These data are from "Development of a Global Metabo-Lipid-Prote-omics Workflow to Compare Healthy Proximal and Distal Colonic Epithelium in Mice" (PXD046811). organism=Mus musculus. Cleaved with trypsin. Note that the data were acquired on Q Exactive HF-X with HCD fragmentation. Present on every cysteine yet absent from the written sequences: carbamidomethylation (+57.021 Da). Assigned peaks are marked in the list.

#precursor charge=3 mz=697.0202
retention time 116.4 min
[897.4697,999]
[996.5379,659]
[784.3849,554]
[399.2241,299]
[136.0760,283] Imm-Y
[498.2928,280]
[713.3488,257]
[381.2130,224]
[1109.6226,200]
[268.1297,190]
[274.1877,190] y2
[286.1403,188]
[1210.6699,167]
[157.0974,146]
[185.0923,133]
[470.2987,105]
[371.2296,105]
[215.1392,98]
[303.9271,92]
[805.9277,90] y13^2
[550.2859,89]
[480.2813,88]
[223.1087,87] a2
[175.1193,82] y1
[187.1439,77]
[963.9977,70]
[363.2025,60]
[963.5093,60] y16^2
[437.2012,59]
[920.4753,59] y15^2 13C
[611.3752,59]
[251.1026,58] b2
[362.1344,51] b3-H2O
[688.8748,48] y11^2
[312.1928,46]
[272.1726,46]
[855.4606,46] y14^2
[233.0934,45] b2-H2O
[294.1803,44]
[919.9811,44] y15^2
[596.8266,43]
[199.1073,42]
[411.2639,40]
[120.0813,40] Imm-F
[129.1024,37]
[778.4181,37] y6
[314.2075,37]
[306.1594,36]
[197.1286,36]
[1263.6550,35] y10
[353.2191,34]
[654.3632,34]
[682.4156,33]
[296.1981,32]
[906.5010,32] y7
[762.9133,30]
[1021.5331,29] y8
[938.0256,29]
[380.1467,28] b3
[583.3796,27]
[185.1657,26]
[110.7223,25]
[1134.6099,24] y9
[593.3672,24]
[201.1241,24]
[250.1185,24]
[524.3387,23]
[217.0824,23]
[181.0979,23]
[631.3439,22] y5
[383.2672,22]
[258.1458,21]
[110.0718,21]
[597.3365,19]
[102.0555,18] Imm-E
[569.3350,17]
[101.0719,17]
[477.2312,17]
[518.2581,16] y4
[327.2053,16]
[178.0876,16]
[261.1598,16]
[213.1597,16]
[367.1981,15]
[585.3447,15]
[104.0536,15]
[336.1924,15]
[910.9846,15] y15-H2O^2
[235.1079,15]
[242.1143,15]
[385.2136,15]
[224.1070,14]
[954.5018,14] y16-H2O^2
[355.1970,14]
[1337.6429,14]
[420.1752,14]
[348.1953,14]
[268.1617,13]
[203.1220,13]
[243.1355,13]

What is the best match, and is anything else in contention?
YSEVSFLELDKFLEDVR
Estimated probability: 99%
Next best: none
Looks chimeric with: SPTLVIAYLMMR (2+, m/z 697.88): 185.09 [b2], 286.14 [b3], 306.16 [y2], 399.22 [b4], 437.20 [y3], 498.29 [b5], 550.29 [y4], 611.38 [b6], 682.42 [b7], 713.35 [y5], 784.38 [y6], 897.47 [y7], 996.54 [y8], 1109.62 [y9], 1210.67 [y10]